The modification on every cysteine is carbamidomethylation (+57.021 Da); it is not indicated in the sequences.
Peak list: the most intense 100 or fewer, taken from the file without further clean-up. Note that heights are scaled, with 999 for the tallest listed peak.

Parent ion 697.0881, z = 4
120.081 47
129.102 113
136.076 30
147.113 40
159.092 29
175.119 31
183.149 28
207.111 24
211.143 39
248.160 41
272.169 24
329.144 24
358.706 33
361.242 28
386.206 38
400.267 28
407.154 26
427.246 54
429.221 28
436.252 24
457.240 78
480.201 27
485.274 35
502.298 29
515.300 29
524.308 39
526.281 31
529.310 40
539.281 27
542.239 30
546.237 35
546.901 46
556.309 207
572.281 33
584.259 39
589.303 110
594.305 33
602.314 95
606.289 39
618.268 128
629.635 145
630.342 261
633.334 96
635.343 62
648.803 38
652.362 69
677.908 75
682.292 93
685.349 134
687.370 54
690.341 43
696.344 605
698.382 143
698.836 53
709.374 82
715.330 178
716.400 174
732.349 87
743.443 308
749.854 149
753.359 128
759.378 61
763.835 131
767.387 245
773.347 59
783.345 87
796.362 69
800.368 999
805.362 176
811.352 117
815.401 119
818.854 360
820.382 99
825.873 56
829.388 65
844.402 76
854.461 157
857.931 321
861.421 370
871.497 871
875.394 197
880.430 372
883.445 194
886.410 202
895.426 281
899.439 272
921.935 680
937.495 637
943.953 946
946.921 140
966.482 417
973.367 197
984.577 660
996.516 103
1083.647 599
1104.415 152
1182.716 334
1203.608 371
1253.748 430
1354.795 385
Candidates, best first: none found

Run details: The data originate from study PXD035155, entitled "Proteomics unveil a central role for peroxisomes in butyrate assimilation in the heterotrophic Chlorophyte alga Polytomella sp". The analysed material came from Polytomella sp. SAG 198.80. Recorded for this sample: strain: SAG 198.80; material: cells; medium: HBP medium with butyrate (1 gC/L); time: exponential growth phase. The digestion used trypsin. Mass spectrometer: Q Exactive HF.